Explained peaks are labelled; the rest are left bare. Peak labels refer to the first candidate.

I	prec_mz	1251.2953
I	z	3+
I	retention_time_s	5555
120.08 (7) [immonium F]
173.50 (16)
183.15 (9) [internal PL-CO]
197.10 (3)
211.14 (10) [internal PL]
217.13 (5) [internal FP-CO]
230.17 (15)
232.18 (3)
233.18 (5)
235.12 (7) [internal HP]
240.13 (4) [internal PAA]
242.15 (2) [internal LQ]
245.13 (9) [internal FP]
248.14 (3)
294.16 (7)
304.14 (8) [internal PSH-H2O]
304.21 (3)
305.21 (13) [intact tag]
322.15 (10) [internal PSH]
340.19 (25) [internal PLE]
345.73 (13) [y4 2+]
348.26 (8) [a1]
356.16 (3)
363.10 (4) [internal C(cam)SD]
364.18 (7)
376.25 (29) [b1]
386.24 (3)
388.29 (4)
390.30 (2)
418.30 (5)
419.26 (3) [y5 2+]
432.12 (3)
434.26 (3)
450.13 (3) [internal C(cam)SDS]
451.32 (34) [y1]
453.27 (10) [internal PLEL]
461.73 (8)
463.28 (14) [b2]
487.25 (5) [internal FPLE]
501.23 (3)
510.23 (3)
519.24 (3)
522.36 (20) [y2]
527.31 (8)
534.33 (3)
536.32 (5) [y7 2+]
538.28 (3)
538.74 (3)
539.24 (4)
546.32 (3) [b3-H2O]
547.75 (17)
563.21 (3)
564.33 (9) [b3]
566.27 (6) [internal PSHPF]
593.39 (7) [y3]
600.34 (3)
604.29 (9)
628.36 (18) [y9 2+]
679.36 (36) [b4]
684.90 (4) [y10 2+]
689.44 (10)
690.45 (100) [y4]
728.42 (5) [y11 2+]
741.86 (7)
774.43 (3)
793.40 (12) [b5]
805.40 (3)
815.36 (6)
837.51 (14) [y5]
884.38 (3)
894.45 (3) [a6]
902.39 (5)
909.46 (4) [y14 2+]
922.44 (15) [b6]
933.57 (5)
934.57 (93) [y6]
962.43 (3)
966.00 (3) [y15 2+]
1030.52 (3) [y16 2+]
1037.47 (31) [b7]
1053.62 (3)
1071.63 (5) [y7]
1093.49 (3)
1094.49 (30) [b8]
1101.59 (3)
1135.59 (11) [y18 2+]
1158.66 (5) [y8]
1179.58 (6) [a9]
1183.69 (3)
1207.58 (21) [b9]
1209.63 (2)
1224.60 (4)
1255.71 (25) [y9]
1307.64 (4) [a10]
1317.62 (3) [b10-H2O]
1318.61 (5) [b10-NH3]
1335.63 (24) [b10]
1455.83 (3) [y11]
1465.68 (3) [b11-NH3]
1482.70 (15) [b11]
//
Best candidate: (tmtpro)-ASTDNEDGLQFPLELC(cam)SDSLPSHPFPAAK(tmtpro) (prob. 99%)
PTMs: a TMTpro tag on the N-terminus, carbamidomethylation on C16 and a TMTpro tag on K29
Molecular formula: C153[13C]14H257N37[15N]4O54S
Precursor mass error: -1.5 ppm
From protein: C2 calcium-dependent domain containing 5 (C2cd5, A0ABK0LND7)
Location: 878-906
Species: Rattus norvegicus
Residues whose order the peaks leave open: P12-L13, C16-D18

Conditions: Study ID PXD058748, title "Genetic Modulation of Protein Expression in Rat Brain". The specimen is from Rattus norvegicus. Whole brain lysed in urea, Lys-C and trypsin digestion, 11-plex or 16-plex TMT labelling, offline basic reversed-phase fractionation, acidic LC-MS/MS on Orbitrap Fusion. Sample conditions: material: whole brain. The enzyme used for digestion was trypsin. Instrument: Orbitrap Fusion, HCD.